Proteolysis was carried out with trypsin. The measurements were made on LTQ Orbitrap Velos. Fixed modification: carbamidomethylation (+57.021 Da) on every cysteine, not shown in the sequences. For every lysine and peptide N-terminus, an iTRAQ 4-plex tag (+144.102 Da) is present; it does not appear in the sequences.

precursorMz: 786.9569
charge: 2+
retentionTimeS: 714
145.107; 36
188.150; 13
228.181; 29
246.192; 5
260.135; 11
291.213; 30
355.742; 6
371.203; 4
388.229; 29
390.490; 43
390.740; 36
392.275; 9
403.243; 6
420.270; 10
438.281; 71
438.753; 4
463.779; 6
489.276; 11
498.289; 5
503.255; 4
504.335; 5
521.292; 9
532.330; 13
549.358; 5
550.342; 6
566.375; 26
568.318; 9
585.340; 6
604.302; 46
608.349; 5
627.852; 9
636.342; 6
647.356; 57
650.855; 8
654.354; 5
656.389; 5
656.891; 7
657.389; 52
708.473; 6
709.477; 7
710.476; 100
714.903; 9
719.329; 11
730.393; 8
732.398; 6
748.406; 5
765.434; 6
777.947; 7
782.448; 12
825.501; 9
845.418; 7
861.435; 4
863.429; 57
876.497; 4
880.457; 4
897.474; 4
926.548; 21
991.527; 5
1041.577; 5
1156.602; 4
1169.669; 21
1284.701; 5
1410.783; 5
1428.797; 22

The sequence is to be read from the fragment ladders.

A precursor at m/z 786.9569 with charge 2+ means a neutral mass of 1571.899 Da.

y ions: C-terminus first, starting mass water plus a proton (19.018):
y1 291.213: +272.195 = K(+144.10)
y2 438.281: +147.068 = F
y3 710.476: +272.195 = K(+144.10)
y4 825.501: +115.025 = D
y5 926.548: +101.047 = T
y6 1041.577: +115.029 = D
From the last y ion to the whole peptide (MH+): 531.33 = possibly D + K(+144.10), after taking off the terminal +144.10 (order not shown)

Reading the b ions from the N-terminus, with a proton (1.007) as the start:
b1 260.135: +259.128 = D with the terminal +144.10
b2 532.330: +272.195 = K(+144.10)
b3 647.356: +115.026 = D
b4 748.406: +101.050 = T
b5 863.429: +115.023 = D
Last b ion to MH+ minus water: 691.47 = a gap (residues unknown)

matched_peptide = DKDTDKFK; calculated_mass = 1571.901 Da.

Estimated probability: 0.99
Peak annotations: [(710.476, "y3"), (438.281, "y2"), (863.429, "b5"), (647.356, "b3"), (657.389, "y7^2"), (604.302, "internal KDTD"), (145.107, "tag ion"), (291.213, "y1"), (388.229, "internal KD"), (926.548, "y5"), (532.330, "b2"), (489.276, "internal KDT"), (260.135, "b1"), (420.270, "y2-18"), (568.318, "b6^2"), (825.501, "y4"), (521.292, "y6^2"), (730.393, "b4-18"), (845.418, "b5-18"), (777.947, "p-18^2"), (463.779, "y5^2"), (636.342, "internal TDKF"), (1041.577, "y6"), (504.335, "a2"), (748.406, "b4")]